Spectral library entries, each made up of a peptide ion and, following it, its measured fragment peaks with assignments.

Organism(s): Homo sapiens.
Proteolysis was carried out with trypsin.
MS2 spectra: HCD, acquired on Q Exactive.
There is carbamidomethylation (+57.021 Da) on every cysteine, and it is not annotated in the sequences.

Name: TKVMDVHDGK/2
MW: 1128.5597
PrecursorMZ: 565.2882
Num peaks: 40
110.072 78 immonium H
115.864 32
129.103 999 y1-H2O
147.113 45 y1
160.042 29
163.611 30
175.119 42
185.128 30
186.124 39 y2-H2O
195.113 39
204.135 105 y2
212.139 89 b2-H2O
221.419 46
221.431 93
230.150 327 b2
253.094 62 int HD
256.166 45
267.793 38
311.208 62 b3-H2O
319.162 99 y3
329.218 163 b3
332.424 38
352.162 46 int DVH
388.021 30
456.221 190 y4
483.204 34 int MDVH
514.766 75 y9 2+
555.289 203 y5
582.271 57
598.228 67
670.317 119 y6
697.299 87
772.332 41
783.351 64 y7-H2O
801.357 358 y7
882.420 45 y8-H2O
900.425 579 y8
926.437 44 b8
960.462 32
1079.433 36
Estimated confidence: 99%

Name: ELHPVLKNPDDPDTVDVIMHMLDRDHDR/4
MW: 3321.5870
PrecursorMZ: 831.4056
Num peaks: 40
110.072 672 immonium H
129.103 127
169.134 71 int PV-CO
175.119 329 y1
197.129 146 int PV
213.087 77 int PD
215.139 75 a2
242.187 98 int LK
310.213 117 int PVL
328.114 128 int PDD
362.182 285 b3-H2O
380.193 570 b3
427.205 258 y3
438.306 68 int PVLK
508.762 59
534.341 95
552.351 127 int PVLKN
563.306 61 b10-H2O 2+
620.820 69 b11-H2O 2+
629.827 78 b11 2+
688.991 83 y17 3+
698.333 62 y5
769.372 176 y12 2+
771.375 70
798.027 67 y20 3+
826.889 237 y13 2+
876.420 113 y14 2+
879.463 144
926.945 251 y15 2+
976.134 62
981.810 174 y25 3+
984.456 125 y16 2+
1023.980 117 y17-H2O 2+
1024.478 177 y17-NH3 2+
1032.985 999 y17 2+
1090.498 162 y18 2+
1148.012 77 y19 2+
1188.031 98 y20-NH3 2+
1196.537 305 y20 2+
1253.558 115 y21 2+
Estimated confidence: 99%

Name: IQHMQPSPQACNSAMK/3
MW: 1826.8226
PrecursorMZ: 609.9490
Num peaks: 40
101.072 151 immonium Q
104.053 109 immonium M
110.072 246 immonium H
115.087 273
129.102 174 y1-H2O
130.087 89 y1-NH3
133.043 136 immonium C(cam)
140.071 93
147.113 178 y1
157.097 200 int PS-CO
167.082 98 int PS-H2O
185.092 109 int PS
226.119 350 int QP
260.107 107 int MQ
269.107 112 int HM
293.092 171
302.475 98
319.658 135 b5 2+
355.071 273
379.156 121
379.209 380 b3
397.165 256 int QHM
397.704 91
495.215 138 y9-NH3 2+
502.281 183
503.726 616 y9 2+
510.249 279 b4
527.279 119
550.267 136 y5
638.308 665 b5
692.287 88 y6-H2O
710.297 332 y6
781.335 700 y7
804.385 186 b7-H2O
822.396 175 b7
826.318 117
892.367 249 y8-NH3
909.393 217 y8
971.408 168
1006.446 999 y9
Estimated confidence: 99%

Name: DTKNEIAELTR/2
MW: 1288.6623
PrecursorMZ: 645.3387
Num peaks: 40
102.056 138 immonium E
110.072 104
120.081 143
129.102 999
129.108 73
136.076 101
144.066 62
160.043 96
175.119 263 y1
176.020 98
178.053 615
189.087 75 a2
210.025 469
217.082 94 b2
221.699 102
221.713 106
222.026 72
230.150 72 int TK
236.041 137
307.092 169
327.165 62 b3-H2O
411.246 66
459.223 67 b4
518.293 90 y4
537.300 268 y9 2+
542.786 62
587.824 152 y10 2+
589.330 427 y5
636.826 142 parent-NH3 2+
702.415 419 y6
708.417 92
709.418 125
765.437 97
766.439 185
831.459 418 y7
852.469 117
853.473 192
928.478 84 y8-NH3
945.500 927 y8
1073.590 81 y9
Estimated confidence: 99%